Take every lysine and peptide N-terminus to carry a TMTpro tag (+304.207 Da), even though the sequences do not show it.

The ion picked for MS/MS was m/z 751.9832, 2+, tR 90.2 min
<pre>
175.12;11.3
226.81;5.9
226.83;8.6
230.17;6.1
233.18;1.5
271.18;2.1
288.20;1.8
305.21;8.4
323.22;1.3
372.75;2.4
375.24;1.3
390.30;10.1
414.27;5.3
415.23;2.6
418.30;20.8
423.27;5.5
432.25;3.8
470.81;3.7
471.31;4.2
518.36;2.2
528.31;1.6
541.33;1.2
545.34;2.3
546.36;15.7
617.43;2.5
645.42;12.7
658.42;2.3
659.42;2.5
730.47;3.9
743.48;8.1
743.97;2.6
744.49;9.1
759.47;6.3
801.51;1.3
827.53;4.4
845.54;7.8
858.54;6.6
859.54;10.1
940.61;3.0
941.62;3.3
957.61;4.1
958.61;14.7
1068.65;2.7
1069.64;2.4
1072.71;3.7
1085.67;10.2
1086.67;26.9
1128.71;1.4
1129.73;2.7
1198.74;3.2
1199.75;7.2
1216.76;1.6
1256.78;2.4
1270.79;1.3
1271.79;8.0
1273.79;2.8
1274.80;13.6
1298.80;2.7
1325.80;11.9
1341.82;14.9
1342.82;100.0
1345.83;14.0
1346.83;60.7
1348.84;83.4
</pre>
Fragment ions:
- y1 +R, 175.12
- y2 +L, 288.20
- y3 +S, 375.24
- y4 +G, 432.25
- y5 +L, 545.34
- y6 +L, 658.42
- y7 +T, 759.47
- y8 +V, 858.54
- y9 +V, 957.61
- y10 +Q, 1085.67
- b1 +L, 418.30
- b2 +Q, 546.36
- b3 +V, 645.42
- b4 +V, 744.49
- b5 +T, 845.54
- y2-NH3, 271.18
- y4-NH3, 415.23
- y5-NH3, 528.31
- y10-NH3, 1068.65
- b5-H2O, 827.53
- b6-H2O, 940.61
- b9-NH3, 1198.74
- a1, 390.30
- a2, 518.36
- a3, 617.43
- tag ion, 305.21
- b6-H2O 13C, 941.62
Peptide: LQVVTLLGSLR, probability 99%
Modified residues: only the fixed ones

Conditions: Proteolysis was carried out with trypsin. Mass spectrometer: Orbitrap Fusion Lumos.